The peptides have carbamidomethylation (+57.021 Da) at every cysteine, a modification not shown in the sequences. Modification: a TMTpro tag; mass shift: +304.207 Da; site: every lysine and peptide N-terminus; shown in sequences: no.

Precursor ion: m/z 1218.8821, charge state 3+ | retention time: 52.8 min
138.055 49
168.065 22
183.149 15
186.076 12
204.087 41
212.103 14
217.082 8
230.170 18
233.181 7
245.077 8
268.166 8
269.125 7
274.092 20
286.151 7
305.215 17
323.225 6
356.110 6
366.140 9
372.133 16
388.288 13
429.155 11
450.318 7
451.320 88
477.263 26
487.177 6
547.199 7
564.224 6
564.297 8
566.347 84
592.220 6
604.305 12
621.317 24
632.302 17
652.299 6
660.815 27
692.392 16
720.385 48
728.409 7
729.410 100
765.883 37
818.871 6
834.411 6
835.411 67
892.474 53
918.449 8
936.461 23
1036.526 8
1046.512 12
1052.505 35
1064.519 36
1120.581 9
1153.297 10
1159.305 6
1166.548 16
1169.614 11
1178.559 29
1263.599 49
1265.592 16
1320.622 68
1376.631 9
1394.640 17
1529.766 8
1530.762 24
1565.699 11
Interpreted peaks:
212.10: internal PN
217.08: internal DT
245.08: internal DE
268.17: internal PLG
269.13: internal GPN
305.22: intact tag
372.13: internal PNC
429.16: internal GPNC
451.32: y1
477.26: b2
564.30: b3
566.35: y2
621.32: b4
632.30: y7^2
652.30: y8-NH3^2
660.82: y8^2
692.39: a5
720.39: b5
729.41: y3
765.88: y10^2
835.41: b6
892.47: y4
918.45: b7-H2O
936.46: b7
1036.53: a8
1046.51: b8-H2O
1052.51: y5
1064.52: b8
1166.55: y6
1178.56: b9
1263.60: y7
1265.59: b10
1320.62: y8
1376.63: b11-H2O
1394.64: b11
1530.76: y10
1565.70: b13
ID: GDSGVDTQNSEGNADEEDPLGPNCYYDK
Estimated probability: 99%
Precursor error: +1.3 ppm | Intensity explained: 76% | Bond coverage: 20 of 27 | From protein: Protein LSM14 homolog A (LSM14A, Q8ND56) | Location: 338-365 | Species: Homo sapiens

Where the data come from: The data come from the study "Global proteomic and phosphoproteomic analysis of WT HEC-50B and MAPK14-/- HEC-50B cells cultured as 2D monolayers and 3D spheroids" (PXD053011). Organism: Homo sapiens. Protein digestion was performed with trypsin. Measured on Orbitrap Exploris 480 (HCD).